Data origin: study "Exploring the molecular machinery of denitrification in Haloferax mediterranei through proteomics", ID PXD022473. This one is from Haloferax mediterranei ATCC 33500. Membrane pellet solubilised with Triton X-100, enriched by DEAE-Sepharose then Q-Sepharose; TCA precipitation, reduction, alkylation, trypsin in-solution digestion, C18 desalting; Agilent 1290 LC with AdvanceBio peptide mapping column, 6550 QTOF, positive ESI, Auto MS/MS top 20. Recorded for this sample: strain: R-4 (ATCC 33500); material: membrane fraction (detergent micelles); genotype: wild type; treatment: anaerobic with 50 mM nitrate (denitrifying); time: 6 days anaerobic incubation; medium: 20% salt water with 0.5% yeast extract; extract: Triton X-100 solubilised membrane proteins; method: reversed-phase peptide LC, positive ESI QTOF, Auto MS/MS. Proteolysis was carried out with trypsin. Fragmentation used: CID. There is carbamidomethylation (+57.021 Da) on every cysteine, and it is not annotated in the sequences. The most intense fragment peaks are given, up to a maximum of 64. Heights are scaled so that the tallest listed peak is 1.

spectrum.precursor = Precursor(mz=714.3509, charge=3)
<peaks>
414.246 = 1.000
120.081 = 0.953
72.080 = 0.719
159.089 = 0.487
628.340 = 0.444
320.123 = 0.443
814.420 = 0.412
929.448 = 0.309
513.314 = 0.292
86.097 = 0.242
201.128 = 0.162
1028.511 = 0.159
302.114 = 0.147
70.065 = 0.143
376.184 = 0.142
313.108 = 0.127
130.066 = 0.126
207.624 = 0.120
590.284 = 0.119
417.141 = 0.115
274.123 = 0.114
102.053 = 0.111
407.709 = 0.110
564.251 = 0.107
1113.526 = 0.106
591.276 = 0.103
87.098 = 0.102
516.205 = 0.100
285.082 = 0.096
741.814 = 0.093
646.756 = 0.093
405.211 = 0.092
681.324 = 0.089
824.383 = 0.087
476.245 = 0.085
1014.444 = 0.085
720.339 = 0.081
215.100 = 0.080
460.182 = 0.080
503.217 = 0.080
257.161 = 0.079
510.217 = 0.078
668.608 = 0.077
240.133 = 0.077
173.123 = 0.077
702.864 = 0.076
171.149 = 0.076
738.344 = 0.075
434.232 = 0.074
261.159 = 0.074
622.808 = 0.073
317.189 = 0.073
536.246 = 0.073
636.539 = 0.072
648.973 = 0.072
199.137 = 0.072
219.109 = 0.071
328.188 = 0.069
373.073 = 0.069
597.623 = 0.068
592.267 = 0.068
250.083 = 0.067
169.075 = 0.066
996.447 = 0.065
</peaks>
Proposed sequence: GDFISAFFEVVDWDVPAAR (firm, 99%)
Modifications: none
Chemical formula: C101H141N23O29
Calculated mass: 2140.0266 Da
Bond coverage: 11 of 18
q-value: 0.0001
Measured neutral mass: 2140.031 Da
Interpreted peaks: 70.065 is Imm-P, 72.080 is Imm-V, 86.097 is Imm-L/I, 120.081 is Imm-F, 159.089 is Imm-W, 207.624 is y4++, 215.100 is int(VD), 240.133 is int(PAA), 257.161 is y5++, 261.159 is int(FI), 302.114 is b3-H2O+, 317.189 is y3+, 320.123 is b3+, 328.188 is int(EVV), 376.184 is int(DFI), 407.709 is y7++, 414.246 is y4+, 417.141 is int(DWD), 513.314 is y5+, 516.205 is int(VDWD), 591.276 is b6+, 628.340 is y6+, 720.339 is b7-H2O+, 738.344 is b7+, 814.420 is y7+, 929.448 is y8+, 996.447 is b9-H2O+, 1014.444 is b9+, 1028.511 is y9+, 1113.526 is b10+